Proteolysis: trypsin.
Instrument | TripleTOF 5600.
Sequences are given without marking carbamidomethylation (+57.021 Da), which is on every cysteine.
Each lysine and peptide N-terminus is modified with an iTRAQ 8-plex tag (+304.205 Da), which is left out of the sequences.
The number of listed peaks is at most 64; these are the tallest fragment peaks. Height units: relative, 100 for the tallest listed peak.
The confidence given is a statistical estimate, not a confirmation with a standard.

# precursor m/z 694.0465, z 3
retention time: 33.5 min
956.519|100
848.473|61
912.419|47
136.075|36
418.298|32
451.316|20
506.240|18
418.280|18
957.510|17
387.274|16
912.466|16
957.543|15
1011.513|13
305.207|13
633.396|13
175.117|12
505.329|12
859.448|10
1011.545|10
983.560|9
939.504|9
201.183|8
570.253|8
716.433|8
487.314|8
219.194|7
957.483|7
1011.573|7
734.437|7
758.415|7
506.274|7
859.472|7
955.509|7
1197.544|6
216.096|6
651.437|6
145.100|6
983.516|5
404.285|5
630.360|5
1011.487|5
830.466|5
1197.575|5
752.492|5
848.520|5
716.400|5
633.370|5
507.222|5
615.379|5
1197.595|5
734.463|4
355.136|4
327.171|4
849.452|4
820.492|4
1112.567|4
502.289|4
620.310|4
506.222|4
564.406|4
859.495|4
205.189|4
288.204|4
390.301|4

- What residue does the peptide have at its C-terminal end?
  Arginine (R).

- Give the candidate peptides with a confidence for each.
  - ISQTNYIPTQQDVLR, probability 0.99

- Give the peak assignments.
  * 956.519 = y8
* 848.473 = b5
* 136.075 = immonium Y
* 418.298 = b1
* 387.274 = y3
* 633.396 = b3
* 175.117 = y1
* 505.329 = b2
* 1011.545 = b6
* 939.504 = y8-NH3
* 570.253 = internal-PTQQD
* 716.433 = b4-H2O
* 487.314 = b2-H2O
* 734.437 = b4
* 758.415 = y6
* 859.472 = y7
* 216.096 = internal-SQ
* 630.360 = y5
* 830.466 = b5-H2O
* 507.222 = internal-QTNY
* 615.379 = b3-H2O
* 502.289 = y4
* 288.204 = y2
* 390.301 = a1

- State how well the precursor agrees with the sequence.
  Calculated m/z 694.0495 implies an error of -4.3 ppm.

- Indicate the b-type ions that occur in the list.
  b1, b2, b3, b4, b5 and b6.

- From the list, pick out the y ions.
  y1, y2, y3, y4, y5, y6, y7 and y8.

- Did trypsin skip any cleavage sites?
  Missed sites: 0.